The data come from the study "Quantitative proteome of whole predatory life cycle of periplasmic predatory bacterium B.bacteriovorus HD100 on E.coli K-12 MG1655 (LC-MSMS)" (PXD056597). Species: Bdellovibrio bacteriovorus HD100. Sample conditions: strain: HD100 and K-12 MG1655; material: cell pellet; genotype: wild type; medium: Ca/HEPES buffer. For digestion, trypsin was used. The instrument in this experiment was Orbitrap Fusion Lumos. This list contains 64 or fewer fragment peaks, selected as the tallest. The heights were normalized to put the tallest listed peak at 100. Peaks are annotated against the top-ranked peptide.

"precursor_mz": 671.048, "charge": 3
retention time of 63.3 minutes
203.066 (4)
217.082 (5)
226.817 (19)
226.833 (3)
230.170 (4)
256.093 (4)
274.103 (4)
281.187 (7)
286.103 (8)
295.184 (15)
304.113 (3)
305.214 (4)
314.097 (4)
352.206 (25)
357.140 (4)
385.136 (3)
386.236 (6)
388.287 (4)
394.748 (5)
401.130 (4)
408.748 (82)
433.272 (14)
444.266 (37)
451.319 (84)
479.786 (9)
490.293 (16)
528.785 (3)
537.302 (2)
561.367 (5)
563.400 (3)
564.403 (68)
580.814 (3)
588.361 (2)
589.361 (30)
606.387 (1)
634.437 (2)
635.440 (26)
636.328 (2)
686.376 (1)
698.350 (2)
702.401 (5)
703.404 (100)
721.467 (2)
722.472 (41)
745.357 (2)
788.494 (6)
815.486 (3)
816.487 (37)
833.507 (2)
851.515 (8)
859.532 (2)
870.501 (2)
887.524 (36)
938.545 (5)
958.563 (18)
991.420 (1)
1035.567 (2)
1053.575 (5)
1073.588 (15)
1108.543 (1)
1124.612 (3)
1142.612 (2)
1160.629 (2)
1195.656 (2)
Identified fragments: 451.32 -> y1; 564.40 -> y2; 635.44 -> y3; 722.47 -> y4; 851.52 -> y5; 938.55 -> y6; 1053.58 -> y7; 1124.61 -> y8; 1195.66 -> y9; 433.27 -> b1; 490.29 -> b2; 589.36 -> b3; 703.40 -> b4; 816.49 -> b5; 887.52 -> b6; 958.56 -> b7; 1073.59 -> b8; 1160.63 -> b9; 833.51 -> y5-H2O; 1035.57 -> y7-H2O; 686.38 -> b4-NH3; 870.50 -> b6-NH3; 1142.61 -> b9-H2O; 561.37 -> a3; 788.49 -> a5; 859.53 -> a6; 203.07 -> int DS; 217.08 -> int SE; 256.09 -> int ADS-H2O; 274.10 -> int ADS; 286.10 -> int SES-H2O; 304.11 -> int SES; 305.21 -> whole tag
Ranked matches:
- (tmtpro)-QGVNLAADSESALK(tmtpro) 99%
Modified residues: a TMTpro tag on the N-terminus and a TMTpro tag on K14; From protein: Chemotaxis protein (Bd0121, Q6MRG4); Position in protein: 383-396; Protein's organism: Bdellovibrio bacteriovorus; Order taken from the database: none